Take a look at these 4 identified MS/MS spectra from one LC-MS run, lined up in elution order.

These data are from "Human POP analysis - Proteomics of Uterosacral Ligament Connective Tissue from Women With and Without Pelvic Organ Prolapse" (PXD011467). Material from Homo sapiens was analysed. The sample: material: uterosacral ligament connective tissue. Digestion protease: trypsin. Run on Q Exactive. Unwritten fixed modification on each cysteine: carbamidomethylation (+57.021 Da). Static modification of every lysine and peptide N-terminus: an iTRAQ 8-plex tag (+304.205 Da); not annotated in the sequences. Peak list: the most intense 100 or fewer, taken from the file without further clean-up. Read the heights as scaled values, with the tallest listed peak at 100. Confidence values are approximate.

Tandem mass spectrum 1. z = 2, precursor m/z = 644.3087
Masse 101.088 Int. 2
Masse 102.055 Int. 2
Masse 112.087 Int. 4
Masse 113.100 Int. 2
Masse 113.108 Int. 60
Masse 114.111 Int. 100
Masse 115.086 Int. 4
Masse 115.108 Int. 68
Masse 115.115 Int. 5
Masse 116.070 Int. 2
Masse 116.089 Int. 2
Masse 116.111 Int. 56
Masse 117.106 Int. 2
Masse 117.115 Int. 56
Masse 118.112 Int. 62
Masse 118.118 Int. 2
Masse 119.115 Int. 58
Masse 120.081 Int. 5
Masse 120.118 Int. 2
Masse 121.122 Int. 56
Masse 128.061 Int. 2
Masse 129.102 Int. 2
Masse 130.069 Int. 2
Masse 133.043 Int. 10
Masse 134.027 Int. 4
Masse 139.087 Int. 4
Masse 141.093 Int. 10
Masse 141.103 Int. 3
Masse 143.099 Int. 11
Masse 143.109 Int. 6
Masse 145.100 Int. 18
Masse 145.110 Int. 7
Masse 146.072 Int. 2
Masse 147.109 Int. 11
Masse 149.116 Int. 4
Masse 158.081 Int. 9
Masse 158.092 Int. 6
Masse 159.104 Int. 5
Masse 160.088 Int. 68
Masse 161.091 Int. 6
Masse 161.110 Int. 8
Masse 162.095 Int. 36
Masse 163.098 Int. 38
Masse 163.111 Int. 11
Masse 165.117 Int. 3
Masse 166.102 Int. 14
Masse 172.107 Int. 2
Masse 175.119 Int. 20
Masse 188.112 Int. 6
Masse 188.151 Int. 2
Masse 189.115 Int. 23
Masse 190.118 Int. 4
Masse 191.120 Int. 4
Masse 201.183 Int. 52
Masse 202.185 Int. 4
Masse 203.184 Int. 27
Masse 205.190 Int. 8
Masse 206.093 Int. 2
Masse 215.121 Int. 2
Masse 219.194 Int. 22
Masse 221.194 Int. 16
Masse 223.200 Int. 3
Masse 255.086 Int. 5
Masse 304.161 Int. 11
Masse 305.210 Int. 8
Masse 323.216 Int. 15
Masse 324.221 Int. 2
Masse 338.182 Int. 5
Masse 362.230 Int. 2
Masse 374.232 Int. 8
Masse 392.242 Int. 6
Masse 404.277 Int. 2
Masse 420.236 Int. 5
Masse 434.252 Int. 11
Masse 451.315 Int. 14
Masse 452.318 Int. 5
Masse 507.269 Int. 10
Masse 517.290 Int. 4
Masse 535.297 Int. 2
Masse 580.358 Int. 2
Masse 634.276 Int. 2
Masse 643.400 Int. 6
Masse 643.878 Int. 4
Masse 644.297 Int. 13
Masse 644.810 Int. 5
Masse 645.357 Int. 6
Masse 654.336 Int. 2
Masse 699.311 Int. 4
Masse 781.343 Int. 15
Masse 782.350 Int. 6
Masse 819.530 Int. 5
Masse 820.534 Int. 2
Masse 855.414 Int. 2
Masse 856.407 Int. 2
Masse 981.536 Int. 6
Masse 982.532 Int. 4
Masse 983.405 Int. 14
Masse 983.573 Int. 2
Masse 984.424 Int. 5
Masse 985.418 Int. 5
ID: SDFSNEER
Posterior probability: 0.90
Modifications: only the fixed ones | Calculated mass: 1286.6046 Da | Precursor mass error: -1.3 ppm
Fragment ions:
| m/z | ion |
|---|---|
| 102.055 | immonium E |
| 112.087 | immonium R-NH3 |
| 113.108 | reporter |
| 114.111 | reporter |
| 115.108 | reporter |
| 115.115 | reporter |
| 116.111 | reporter |
| 117.106 | reporter |
| 117.115 | reporter |
| 118.112 | reporter |
| 118.118 | reporter |
| 119.115 | reporter |
| 120.118 | reporter |
| 121.122 | reporter |
| 158.092 | y1-NH3 |
| 175.119 | y1 |
| 304.161 | y2 |
| 305.210 | cleaved tag |
| 392.242 | b1 |
| 507.269 | b2 |
| 634.276 | y5 |
| 654.336 | b3 |
| 781.343 | y6 |
| 782.350 | y6 isotope |
| 855.414 | b5 |

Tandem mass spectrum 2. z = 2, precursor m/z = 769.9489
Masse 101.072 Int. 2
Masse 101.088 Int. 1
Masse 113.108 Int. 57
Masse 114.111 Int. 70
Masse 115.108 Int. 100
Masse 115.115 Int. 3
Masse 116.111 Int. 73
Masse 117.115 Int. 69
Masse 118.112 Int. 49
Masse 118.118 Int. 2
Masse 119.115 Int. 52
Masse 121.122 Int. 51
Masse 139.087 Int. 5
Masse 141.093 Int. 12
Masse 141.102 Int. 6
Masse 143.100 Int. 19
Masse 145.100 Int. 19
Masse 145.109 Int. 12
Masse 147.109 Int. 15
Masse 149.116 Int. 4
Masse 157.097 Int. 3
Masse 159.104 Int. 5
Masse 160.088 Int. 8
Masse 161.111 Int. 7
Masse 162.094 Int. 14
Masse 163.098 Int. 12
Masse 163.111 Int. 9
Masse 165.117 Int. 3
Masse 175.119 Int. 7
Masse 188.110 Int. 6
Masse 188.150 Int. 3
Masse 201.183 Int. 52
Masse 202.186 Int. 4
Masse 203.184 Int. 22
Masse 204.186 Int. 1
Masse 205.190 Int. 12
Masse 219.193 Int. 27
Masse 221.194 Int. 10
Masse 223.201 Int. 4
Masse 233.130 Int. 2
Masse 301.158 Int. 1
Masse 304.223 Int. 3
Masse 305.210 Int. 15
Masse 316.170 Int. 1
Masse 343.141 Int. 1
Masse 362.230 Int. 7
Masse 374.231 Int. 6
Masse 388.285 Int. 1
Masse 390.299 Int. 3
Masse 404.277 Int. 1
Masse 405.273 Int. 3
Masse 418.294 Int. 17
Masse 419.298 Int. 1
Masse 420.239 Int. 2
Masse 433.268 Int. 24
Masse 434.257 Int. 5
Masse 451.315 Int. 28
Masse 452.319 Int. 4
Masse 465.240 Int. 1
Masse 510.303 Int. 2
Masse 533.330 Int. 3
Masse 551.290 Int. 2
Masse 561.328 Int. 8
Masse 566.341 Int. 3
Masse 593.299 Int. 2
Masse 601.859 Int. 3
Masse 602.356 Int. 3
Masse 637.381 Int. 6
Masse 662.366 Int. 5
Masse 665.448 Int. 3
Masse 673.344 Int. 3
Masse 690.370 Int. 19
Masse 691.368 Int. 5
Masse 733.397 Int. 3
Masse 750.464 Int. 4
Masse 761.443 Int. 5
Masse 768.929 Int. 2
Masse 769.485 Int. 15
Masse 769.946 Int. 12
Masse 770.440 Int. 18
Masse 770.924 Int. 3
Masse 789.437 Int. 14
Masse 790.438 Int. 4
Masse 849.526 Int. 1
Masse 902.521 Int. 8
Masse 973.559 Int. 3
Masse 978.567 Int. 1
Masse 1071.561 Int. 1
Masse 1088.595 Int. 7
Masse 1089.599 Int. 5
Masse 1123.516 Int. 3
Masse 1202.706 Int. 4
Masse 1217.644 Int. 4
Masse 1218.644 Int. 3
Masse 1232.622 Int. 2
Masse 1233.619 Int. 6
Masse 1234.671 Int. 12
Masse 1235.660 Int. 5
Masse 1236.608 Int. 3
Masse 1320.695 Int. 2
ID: QQEVIADK
Posterior probability: 0.99
Modifications: only the fixed ones | Calculated mass: 1537.8925 Da | Precursor mass error: -6.0 ppm
Fragment ions:
| m/z | ion |
|---|---|
| 101.072 | immonium Q |
| 113.108 | reporter |
| 114.111 | reporter |
| 115.108 | reporter |
| 115.115 | reporter |
| 116.111 | reporter |
| 117.115 | reporter |
| 118.112 | reporter |
| 118.118 | reporter |
| 119.115 | reporter |
| 121.122 | reporter |
| 305.210 | cleaved tag |
| 405.273 | a1 |
| 433.268 | b1 |
| 451.315 | y1 |
| 452.319 | y1 isotope |
| 533.330 | a2 |
| 561.328 | b2 |
| 566.341 | y2 |
| 637.381 | y3 |
| 662.366 | a3 |
| 673.344 | b3-NH3 |
| 690.370 | b3 |
| 691.368 | b3 isotope |
| 750.464 | y4 |
| 761.443 | prec-NH3++ |
| 769.946 | prec++ |
| 789.437 | b4 |
| 790.438 | b4 isotope |
| 849.526 | y5 |
| 902.521 | b5 |
| 973.559 | b6 |
| 978.567 | y6 |
| 1071.561 | b7-NH3 |
| 1088.595 | b7 |
| 1089.599 | b7 isotope |

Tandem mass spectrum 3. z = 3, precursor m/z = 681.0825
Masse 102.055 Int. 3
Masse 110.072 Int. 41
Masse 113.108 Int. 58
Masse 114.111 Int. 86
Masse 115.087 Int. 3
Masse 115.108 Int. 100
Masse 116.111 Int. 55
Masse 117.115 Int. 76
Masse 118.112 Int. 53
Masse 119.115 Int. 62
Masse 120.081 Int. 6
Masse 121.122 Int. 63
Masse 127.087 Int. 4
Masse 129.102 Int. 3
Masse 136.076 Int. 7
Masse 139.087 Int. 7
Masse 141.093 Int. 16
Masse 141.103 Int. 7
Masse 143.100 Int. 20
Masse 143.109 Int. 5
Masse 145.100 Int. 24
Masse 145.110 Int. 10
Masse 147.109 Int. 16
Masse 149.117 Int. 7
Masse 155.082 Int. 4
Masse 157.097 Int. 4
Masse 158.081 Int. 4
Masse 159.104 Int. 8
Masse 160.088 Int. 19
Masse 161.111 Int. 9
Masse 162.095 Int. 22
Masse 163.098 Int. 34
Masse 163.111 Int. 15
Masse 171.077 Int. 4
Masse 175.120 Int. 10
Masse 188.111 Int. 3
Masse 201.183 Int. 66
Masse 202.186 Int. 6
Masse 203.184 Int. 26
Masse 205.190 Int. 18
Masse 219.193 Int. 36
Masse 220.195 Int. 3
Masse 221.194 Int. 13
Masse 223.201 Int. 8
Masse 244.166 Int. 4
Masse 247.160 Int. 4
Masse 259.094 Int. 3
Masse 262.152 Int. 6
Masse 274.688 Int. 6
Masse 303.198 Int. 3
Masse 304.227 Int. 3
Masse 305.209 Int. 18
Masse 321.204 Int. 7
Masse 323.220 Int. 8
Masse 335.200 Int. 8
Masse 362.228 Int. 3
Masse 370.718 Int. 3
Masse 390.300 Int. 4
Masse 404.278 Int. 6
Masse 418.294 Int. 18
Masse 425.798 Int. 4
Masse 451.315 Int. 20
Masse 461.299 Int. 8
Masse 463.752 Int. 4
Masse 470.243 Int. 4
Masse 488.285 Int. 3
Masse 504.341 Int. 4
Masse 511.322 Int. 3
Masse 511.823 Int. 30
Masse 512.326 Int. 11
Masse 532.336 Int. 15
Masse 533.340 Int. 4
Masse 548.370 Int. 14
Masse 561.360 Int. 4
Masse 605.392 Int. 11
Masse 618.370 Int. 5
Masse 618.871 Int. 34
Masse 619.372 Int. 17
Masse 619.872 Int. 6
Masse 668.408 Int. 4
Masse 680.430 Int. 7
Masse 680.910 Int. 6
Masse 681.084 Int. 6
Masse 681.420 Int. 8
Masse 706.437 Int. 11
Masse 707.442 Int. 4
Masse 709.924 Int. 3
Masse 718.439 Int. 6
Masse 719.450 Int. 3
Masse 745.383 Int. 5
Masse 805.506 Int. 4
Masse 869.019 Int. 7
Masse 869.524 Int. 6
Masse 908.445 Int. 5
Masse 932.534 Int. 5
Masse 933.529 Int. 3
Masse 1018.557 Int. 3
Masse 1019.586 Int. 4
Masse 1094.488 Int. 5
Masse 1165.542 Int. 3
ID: IKGDVDVTGPK
Posterior probability: 0.99
Modifications: only the fixed ones | Calculated mass: 2040.2347 Da | Precursor mass error: -4.4 ppm
Fragment ions:
| m/z | ion |
|---|---|
| 113.108 | reporter |
| 114.111 | reporter |
| 115.108 | reporter |
| 116.111 | reporter |
| 117.115 | reporter |
| 118.112 | reporter |
| 119.115 | reporter |
| 121.122 | reporter |
| 274.688 | y2++ |
| 303.198 | y3++ |
| 305.209 | cleaved tag |
| 390.300 | a1 |
| 418.294 | b1 |
| 425.798 | b2++ |
| 451.315 | y1 |
| 511.823 | b4++ |
| 512.326 | b4++ isotope |
| 548.370 | y2 |
| 561.360 | b5++ |
| 605.392 | y3 |
| 618.871 | b6++ |
| 619.372 | b6++ isotope |
| 619.872 | b6++ 2nd isotope |
| 668.408 | b7++ |
| 681.084 | prec+++ |
| 681.420 | prec+++ isotope |
| 706.437 | y4 |
| 707.442 | y4 isotope |
| 709.924 | b8-H2O++ |
| 805.506 | y5 |
| 1019.586 | y7 |

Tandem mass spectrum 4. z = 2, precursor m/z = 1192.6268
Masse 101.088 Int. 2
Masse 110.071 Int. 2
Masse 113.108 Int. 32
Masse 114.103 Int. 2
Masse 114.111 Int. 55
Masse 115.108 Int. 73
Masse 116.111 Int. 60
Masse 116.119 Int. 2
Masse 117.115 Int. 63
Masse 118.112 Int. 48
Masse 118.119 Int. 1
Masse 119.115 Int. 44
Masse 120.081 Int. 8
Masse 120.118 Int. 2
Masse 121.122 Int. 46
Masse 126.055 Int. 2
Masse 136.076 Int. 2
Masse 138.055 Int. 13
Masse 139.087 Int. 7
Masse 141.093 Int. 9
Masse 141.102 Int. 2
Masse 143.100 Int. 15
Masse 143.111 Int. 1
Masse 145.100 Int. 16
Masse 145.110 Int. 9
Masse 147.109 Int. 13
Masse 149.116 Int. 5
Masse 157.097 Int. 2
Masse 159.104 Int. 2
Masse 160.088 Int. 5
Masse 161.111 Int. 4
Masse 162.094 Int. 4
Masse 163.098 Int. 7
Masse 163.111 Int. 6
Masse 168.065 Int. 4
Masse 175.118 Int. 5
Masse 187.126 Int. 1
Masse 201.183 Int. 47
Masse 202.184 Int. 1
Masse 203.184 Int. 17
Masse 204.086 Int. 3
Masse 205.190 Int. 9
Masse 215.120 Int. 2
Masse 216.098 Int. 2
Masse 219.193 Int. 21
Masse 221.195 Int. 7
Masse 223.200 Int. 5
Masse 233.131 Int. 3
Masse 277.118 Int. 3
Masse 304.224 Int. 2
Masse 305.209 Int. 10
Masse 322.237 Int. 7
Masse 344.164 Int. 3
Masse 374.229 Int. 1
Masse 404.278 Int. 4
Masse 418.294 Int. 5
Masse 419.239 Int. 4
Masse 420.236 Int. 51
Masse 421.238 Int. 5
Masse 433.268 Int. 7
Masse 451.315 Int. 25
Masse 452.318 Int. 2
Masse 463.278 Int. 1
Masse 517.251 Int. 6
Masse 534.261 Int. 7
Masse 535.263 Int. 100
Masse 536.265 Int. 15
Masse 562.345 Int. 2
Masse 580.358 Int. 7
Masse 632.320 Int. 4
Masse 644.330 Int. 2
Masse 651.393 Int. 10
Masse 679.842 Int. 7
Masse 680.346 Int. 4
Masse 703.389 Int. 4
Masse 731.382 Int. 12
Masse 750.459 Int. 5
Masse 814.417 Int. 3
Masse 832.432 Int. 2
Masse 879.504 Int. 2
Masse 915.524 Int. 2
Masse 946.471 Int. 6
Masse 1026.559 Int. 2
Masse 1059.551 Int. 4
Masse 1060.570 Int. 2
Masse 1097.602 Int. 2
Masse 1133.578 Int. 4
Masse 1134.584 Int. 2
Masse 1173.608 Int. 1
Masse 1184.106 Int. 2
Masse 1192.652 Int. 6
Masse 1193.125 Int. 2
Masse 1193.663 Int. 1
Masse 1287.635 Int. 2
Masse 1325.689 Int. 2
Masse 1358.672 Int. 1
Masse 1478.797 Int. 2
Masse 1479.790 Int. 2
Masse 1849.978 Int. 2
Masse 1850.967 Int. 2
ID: DDPVTNLNNAFEVAEK
Posterior probability: 0.99
Modifications: only the fixed ones | Calculated mass: 2383.2481 Da | Precursor mass error: -3.8 ppm
Fragment ions:
| m/z | ion |
|---|---|
| 113.108 | reporter |
| 114.103 | reporter |
| 114.111 | reporter |
| 115.108 | reporter |
| 116.111 | reporter |
| 116.119 | reporter |
| 117.115 | reporter |
| 118.112 | reporter |
| 118.119 | reporter |
| 119.115 | reporter |
| 120.118 | reporter |
| 121.122 | reporter |
| 216.098 | TN internal |
| 277.118 | FE internal |
| 305.209 | cleaved tag |
| 420.236 | b1 |
| 421.238 | b1 isotope |
| 451.315 | y1 |
| 452.318 | y1 isotope |
| 517.251 | b2-H2O |
| 535.263 | b2 |
| 536.265 | b2 isotope |
| 562.345 | y2-H2O |
| 580.358 | y2 |
| 632.320 | b3 |
| 651.393 | y3 |
| 703.389 | a4 |
| 731.382 | b4 |
| 750.459 | y4 |
| 814.417 | b5-H2O |
| 832.432 | b5 |
| 879.504 | y5 |
| 946.471 | b6 |
| 1026.559 | y6 |
| 1059.551 | b7 |
| 1097.602 | y7 |
| 1173.608 | b8 |
| 1184.106 | prec-NH3++ |
| 1287.635 | b9 |
| 1325.689 | y9 |
| 1358.672 | b10 |
| 1849.978 | y14 |
| 1850.967 | y14 isotope |